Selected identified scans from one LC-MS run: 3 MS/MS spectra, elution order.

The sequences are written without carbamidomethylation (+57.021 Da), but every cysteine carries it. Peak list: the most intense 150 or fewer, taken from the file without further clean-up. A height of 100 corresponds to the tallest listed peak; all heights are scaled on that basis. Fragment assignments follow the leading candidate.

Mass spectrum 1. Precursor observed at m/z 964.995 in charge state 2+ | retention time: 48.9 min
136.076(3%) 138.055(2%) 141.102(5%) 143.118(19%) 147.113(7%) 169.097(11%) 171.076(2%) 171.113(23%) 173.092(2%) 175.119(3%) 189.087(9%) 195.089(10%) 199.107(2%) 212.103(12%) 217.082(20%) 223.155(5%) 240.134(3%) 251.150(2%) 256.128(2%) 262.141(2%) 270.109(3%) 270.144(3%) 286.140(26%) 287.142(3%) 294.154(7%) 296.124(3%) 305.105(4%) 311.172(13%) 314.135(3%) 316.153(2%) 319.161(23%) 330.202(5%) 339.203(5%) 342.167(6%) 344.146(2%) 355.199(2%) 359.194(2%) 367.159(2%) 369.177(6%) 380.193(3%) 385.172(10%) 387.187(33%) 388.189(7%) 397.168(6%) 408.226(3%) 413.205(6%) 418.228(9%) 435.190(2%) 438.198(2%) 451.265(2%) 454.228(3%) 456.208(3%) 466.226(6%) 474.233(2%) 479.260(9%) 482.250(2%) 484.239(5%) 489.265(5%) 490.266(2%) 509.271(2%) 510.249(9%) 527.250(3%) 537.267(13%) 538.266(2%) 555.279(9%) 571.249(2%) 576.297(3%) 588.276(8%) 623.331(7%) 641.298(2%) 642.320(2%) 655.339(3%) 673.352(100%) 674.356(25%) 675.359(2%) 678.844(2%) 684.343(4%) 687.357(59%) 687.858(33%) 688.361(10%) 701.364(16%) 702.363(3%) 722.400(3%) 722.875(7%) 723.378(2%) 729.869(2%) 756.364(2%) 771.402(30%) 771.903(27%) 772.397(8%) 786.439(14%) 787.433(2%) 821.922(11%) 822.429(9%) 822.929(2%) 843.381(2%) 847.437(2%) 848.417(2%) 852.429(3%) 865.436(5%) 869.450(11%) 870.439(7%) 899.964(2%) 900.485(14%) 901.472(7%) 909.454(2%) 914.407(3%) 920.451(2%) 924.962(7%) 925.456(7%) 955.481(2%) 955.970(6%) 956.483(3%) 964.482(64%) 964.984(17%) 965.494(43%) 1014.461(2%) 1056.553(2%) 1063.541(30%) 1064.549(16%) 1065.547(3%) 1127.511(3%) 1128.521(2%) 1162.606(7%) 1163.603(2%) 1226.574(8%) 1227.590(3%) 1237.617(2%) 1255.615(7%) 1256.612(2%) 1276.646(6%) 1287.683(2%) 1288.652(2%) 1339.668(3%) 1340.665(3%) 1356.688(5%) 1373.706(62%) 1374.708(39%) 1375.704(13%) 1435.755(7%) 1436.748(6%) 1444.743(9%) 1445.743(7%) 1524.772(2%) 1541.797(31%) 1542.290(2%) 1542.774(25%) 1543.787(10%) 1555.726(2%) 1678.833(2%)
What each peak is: 147.113 = y1 +K, 262.141 = y2 +D, 319.161 = y3 +G, 418.228 = y4 +V, 489.265 = y5 +A, 576.297 = y6 +S, 673.352 = y7 +P, 786.439 = y8 +I, 900.485 = y9 +N, 1063.541 = y10 +Y, 1162.606 = y11 +V, 1276.646 = y12 +N, 1373.706 = y13 +P, 687.357 = y13++, 1444.743 = y14 +A, 722.875 = y14++, 1541.797 = y15 +P, 771.402 = y15++, 821.922 = y16++ +T, 171.113 = b2 +AV, 286.140 = b3 +D, 387.187 = b4 +T, 484.239 = b5 +P, 555.279 = b6 +A, 865.436 = b9 +PNV, 655.339 = y7-H2O, 1356.688 = y13-NH3, 678.844 = y13-NH3++, 1524.772 = y15-NH3, 870.439 = y17-H2O++, 920.451 = y18-NH3++, 369.177 = b4-H2O, 466.226 = b5-H2O, 537.267 = b6-H2O, 847.437 = b9-H2O, 848.417 = b9-NH3, 1237.617 = b12-H2O, 143.118 = a2, 359.194 = a4, 955.481 = precursor-H2O++, 955.970 = precursor-NH3++, 141.102 = internal PA-CO, 169.097 = internal PA, 189.087 = internal DT-CO, 199.107 = internal TP, 212.103 = internal PN, 217.082 = internal DT, 256.128 = internal PSA, 270.144 = internal TPA, 296.124 = internal DTP-H2O, 311.172 = internal PNV, 314.135 = internal DTP, 316.153 = internal VDT, 355.199 = internal PSAV, 380.193 = internal PAPN, 385.172 = internal DTPA, 413.205 = internal VDTP, 474.233 = internal PNVY, 479.260 = internal PAPNV, 490.266 = internal VYNI, 588.276 = internal PNVYN, 642.320 = internal PAPNVY, 701.364 = internal PNVYNI, 136.076 = immonium Y, 287.142 = b3 isotope, 388.189 = b4 isotope, 538.266 = b6-H2O isotope, 674.356 = y7 isotope, 675.359 = y7 2nd isotope, 687.858 = y13++ isotope, 688.361 = y13++ 2nd isotope, 702.363 = internal PNVYNI isotope, 723.378 = y14++ isotope, 771.903 = y15++ isotope, 822.429 = y16++ isotope, 822.929 = y16++ 2nd isotope, 1064.549 = y10 isotope, 1065.547 = y10 2nd isotope, 1163.603 = y11 isotope, 1374.708 = y13 isotope, 1375.704 = y13 2nd isotope, 1445.743 = y14 isotope
Peptide matches:
* AVDTPAPNVYNIPSAVGDK as its M+1 isotope (very high)
Theoretical neutral mass: 1926.9687 Da; Stretches of unproven order: A1-V2

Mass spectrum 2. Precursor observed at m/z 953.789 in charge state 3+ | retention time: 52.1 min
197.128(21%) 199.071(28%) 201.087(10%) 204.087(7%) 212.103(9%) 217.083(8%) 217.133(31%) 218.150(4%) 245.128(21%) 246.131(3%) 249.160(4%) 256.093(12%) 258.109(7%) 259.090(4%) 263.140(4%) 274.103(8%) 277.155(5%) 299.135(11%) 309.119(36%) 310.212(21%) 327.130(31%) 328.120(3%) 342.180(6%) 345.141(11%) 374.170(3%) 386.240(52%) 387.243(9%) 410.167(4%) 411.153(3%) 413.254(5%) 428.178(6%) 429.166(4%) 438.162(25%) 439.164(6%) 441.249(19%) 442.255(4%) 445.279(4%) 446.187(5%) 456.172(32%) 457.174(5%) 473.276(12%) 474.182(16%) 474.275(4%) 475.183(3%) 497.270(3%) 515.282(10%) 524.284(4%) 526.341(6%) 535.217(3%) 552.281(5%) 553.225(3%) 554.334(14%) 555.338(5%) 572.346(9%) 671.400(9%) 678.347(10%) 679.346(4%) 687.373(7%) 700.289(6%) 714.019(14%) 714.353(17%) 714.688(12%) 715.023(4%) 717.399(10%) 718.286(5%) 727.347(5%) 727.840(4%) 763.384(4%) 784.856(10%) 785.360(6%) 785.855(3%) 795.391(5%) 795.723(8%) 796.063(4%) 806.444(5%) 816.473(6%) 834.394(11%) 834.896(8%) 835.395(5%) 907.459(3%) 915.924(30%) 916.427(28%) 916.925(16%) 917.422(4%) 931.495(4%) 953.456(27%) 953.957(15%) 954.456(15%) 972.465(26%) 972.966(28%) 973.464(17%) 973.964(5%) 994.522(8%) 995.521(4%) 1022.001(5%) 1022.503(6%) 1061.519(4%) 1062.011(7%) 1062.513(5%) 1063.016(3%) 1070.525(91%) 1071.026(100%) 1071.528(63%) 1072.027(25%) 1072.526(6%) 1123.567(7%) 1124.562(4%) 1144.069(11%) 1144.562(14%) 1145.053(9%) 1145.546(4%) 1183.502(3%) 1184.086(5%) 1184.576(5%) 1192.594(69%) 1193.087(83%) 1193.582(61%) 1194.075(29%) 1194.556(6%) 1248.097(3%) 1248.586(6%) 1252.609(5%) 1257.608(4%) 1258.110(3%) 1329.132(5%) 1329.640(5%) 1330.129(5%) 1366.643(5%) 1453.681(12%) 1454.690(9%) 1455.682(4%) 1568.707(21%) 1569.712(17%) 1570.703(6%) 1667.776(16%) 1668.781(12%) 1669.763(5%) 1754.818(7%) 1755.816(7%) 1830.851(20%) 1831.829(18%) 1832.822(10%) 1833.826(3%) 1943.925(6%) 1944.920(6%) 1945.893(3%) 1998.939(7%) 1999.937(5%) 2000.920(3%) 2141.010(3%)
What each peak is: 218.150 = y2 +AK, 386.240 = y4 +PA, 515.282 = y5 +E, 678.347 = y6 +Y, 806.444 = y7 +K, 994.522 = y9 +ST, 1123.567 = y10 +E, 1252.609 = y11 +E, 1366.643 = y12 +N, 1453.681 = y13 +S, 727.347 = y13++, 1568.707 = y14 +D, 784.856 = y14++, 1667.776 = y15 +V, 834.394 = y15++, 1830.851 = y16 +Y, 915.924 = y16++, 1943.925 = y17 +I, 972.465 = y17++, 1022.001 = y18++ +V, 1070.525 = y19++ +P, 1144.069 = y20++ +F, 1192.594 = y21++ +P, 1329.132 = y24++ +GSE, 201.087 = b2 +EA, 258.109 = b3 +G, 345.141 = b4 +S, 474.182 = b5 +E, 497.270 = y5-H2O, 1061.519 = y19-H2O++, 1062.011 = y19-NH3++, 1184.086 = y21-NH3++, 1248.097 = y22-H2O++, 1248.586 = y22-NH3++, 327.130 = b4-H2O, 456.172 = b5-H2O, 553.225 = b6-H2O, 700.289 = b7-H2O, 446.187 = a5, 197.128 = internal PV, 199.071 = internal SE-H2O, 217.083 = internal SE, 217.133 = internal PF-CO, 245.128 = internal PF, 249.160 = internal IY-CO, 256.093 = internal GSE-H2O, 259.090 = internal EE, 263.140 = internal YV, 274.103 = internal GSE, 277.155 = internal IY, 310.212 = internal PVI, 342.180 = internal PFP, 374.170 = internal EPF, 441.249 = internal PFPV, 473.276 = internal PVIY, 554.334 = internal PFPVI, 572.346 = internal PVIYV, 687.373 = internal PVIYVD, 717.399 = internal PFPVIY, 246.131 = internal PF isotope, 387.243 = y4 isotope, 442.255 = internal PFPV isotope, 457.174 = b5-H2O isotope, 474.275 = internal PVIY isotope, 475.183 = b5 isotope, 555.338 = internal PFPVI isotope, 679.346 = y6 isotope, 785.360 = y14++ isotope, 785.855 = y14++ 2nd isotope, 834.896 = y15++ isotope, 835.395 = y15++ 2nd isotope, 916.427 = y16++ isotope, 916.925 = y16++ 2nd isotope, 917.422 = y16++ 3rd isotope, 972.966 = y17++ isotope, 973.464 = y17++ 2nd isotope, 973.964 = y17++ 3rd isotope, 995.521 = y9 isotope, 1022.503 = y18++ isotope, 1062.513 = y19-NH3++ isotope, 1063.016 = y19-NH3++ 2nd isotope, 1071.026 = y19++ isotope, 1071.528 = y19++ 2nd isotope, 1072.027 = y19++ 3rd isotope, 1124.562 = y10 isotope, 1144.562 = y20++ isotope, 1145.053 = y20++ 2nd isotope, 1145.546 = y20++ 3rd isotope, 1193.087 = y21++ isotope, 1193.582 = y21++ 2nd isotope, 1194.075 = y21++ 3rd isotope, 1329.640 = y24++ isotope, 1454.690 = y13 isotope, 1455.682 = y13 2nd isotope, 1569.712 = y14 isotope, 1570.703 = y14 2nd isotope, 1668.781 = y15 isotope, 1944.920 = y17 isotope
Peptide matches:
* EAGSEPFPVIYVDSNEESTKYEPAAK as its M+2 isotope (very high)
Theoretical neutral mass: 2856.3341 Da; Stretches of unproven order: E1-A2, S18-T19, P23-A24, A25-K26

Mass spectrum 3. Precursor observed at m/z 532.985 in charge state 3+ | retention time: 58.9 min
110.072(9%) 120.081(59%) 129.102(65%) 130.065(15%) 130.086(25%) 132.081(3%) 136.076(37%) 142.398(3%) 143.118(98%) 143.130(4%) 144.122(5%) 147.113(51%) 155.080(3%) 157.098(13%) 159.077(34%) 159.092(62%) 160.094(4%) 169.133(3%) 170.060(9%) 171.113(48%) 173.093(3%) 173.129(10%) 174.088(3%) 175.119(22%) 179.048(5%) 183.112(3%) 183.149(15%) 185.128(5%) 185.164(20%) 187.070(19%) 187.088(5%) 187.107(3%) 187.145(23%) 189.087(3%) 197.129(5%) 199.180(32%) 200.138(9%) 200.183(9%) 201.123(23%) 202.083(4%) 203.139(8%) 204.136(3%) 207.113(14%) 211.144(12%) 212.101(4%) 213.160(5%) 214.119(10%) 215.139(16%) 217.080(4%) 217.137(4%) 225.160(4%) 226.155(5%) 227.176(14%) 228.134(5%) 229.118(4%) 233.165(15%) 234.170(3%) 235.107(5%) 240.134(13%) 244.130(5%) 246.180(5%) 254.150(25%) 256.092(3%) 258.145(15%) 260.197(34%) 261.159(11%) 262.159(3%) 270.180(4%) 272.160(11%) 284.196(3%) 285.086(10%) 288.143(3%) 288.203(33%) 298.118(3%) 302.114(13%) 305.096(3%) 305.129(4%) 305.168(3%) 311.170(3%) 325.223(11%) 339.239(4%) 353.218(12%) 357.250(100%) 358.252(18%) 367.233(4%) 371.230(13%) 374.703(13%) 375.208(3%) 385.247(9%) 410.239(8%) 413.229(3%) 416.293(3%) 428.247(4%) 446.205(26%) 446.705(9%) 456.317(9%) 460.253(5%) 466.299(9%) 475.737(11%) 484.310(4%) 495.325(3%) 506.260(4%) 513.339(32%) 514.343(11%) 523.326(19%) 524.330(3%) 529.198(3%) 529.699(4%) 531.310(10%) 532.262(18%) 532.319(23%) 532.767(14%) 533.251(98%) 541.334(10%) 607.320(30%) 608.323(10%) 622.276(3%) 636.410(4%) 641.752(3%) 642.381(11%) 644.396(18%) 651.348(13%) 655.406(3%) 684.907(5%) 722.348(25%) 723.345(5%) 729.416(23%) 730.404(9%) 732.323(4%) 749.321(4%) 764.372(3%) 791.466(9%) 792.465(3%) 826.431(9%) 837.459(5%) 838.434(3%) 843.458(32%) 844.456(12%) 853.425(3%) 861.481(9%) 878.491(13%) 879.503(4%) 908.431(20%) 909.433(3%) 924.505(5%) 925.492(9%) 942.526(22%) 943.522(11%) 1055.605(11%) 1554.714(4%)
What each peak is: 147.113 = y1 +K, 260.197 = y2 +I, 357.250 = y3 +P, 456.317 = y4 +V, 513.339 = y5 +G, 642.381 = y6 +E, 729.416 = y7 +S, 843.458 = y8 +N, 942.526 = y9 +V, 1055.605 = y10 +I, 171.113 = b2 +GI, 270.180 = b3 +V, 428.247 = b5 +GT, 541.334 = b6 +I, 129.102 = y1-H2O, 130.086 = y1-NH3, 339.239 = y3-H2O, 826.431 = y8-NH3, 413.229 = y8-H2O++, 925.492 = y9-NH3, 410.239 = b5-H2O, 523.326 = b6-H2O, 636.410 = b7-H2O, 143.118 = a2, 240.134 = internal VGT-H2O, 254.150 = internal GVP, 258.145 = internal VGT, 272.160 = internal GTI, 367.233 = internal GVPI, 371.230 = internal IVGT, 385.247 = internal GTII, 144.122 = a2 isotope, 358.252 = y3 isotope, 514.343 = y5 isotope, 524.330 = b6-H2O isotope, 844.456 = y8 isotope, 943.522 = y9 isotope
Peptide matches:
* GIVGTIIVNSEGVPIK as its M+1 isotope (very high)
Theoretical neutral mass: 1594.9294 Da; Stretches of unproven order: G1-I2, G4-T5

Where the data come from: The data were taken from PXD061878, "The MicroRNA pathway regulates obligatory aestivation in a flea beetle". The specimen is from Psylliodes chrysocephalus. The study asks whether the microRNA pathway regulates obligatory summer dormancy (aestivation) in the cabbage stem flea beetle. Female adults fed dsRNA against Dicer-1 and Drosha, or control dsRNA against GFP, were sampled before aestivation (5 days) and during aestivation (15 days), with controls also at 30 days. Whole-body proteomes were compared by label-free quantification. Digestion of the proteins employed trypsin. The mass spectrometer used was Q Exactive, with HCD as the fragmentation method.